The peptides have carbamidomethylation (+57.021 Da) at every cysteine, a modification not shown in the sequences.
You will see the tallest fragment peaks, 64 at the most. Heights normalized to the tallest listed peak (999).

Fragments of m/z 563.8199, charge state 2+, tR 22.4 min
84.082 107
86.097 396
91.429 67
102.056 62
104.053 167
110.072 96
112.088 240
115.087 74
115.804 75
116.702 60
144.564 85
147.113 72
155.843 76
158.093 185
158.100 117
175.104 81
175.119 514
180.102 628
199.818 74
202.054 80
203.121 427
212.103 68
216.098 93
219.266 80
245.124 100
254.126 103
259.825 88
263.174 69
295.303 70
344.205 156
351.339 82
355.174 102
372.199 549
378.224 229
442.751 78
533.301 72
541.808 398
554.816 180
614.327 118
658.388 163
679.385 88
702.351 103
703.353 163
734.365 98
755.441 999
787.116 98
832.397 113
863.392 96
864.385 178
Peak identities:
| m/z | ion |
|---|---|
| 175.12 | y1 +R |
| 658.39 | y6 |
| 755.44 | y7 +P |
| 378.22 | y7++ |
| 216.10 | b2 +TN |
| 372.20 | b3 +R |
| 679.39 | b6 +PPI |
| 158.09 | y1-NH3 |
| 245.12 | y2-NH3 |
| 355.17 | b3-NH3 |
| 344.21 | a3 |
| 554.82 | p-H2O++ |
| 86.10 | imm(L/I) |
| 112.09 | imm(R-NH3) |
First choice: TNRPPISVSR - 99%
PTMs: none
Formula: C47H83N17O15
Cleavages seen: 5 of 9
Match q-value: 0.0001
Protein: Ribosomal protein L18 (rpl18, A0A8C4E2J4)
Location: 87-96
Organism: Dicentrarchus labrax
Neutral mass: 1125.625 Da
Residues the ladder does not order: T1-N2, P5-I6, S7-S9

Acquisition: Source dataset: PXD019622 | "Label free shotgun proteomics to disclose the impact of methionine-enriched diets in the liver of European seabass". Taxon: Dicentrarchus labrax. Sample conditions: material: liver; time: 85 days of feeding. Digestion enzyme: trypsin. Data acquired on Q Exactive.